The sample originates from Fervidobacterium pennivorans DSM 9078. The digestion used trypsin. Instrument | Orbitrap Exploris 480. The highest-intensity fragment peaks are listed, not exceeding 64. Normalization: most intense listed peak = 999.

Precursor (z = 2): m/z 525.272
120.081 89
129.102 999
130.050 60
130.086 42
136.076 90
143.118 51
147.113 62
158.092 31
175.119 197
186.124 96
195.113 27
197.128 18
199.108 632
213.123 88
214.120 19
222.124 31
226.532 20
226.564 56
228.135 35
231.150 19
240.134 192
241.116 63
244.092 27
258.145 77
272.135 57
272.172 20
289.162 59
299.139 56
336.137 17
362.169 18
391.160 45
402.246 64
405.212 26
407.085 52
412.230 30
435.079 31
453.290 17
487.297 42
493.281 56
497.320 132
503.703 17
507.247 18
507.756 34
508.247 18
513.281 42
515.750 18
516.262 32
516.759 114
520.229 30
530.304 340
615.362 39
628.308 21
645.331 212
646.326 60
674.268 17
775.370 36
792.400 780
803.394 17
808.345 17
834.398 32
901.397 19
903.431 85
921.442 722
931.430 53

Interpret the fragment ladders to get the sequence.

The neutral mass is 1048.529 Da for the 2+ precursor at m/z 525.272.

From a start of water plus a proton (19.018), the y ions read from the C-terminal end:
y1 175.119: +156.101 = R
y2 289.162: +114.043 = N
y3 402.246: +113.084 = L/I
y4 530.304: +128.058 = Q
y5 645.331: +115.027 = D
y6 792.400: +147.069 = F
y7 921.442: +129.042 = E
MH+ - last y ion: 128.09 = K

b ladder as read from the N-terminus, with a proton (1.007) as the base:
b2 258.145: +257.138 = a gap, perhaps E + K, or R + T
b3 405.212: +147.067 = F

The peptide assignment is KEFDQINR, for which the calculated mass is 1048.530 Da. These steps cannot tell L from I.

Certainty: almost certain
Assigned peaks:
175.119: y1
289.162: y2
402.246: y3
530.304: y4
645.331: y5
792.400: y6
921.442: y7
258.145: b2
405.212: b3
158.092: y1-NH3
272.135: y2-NH3
513.281: y4-NH3
628.308: y5-NH3
775.370: y6-NH3
903.431: y7-H2O
240.134: b2-H2O
241.116: b2-NH3
516.262: prec-H2O 2+
516.759: prec-NH3 2+
228.135: int(IN)
244.092: int(DQ)
391.160: int(FDQ)
120.081: F immonium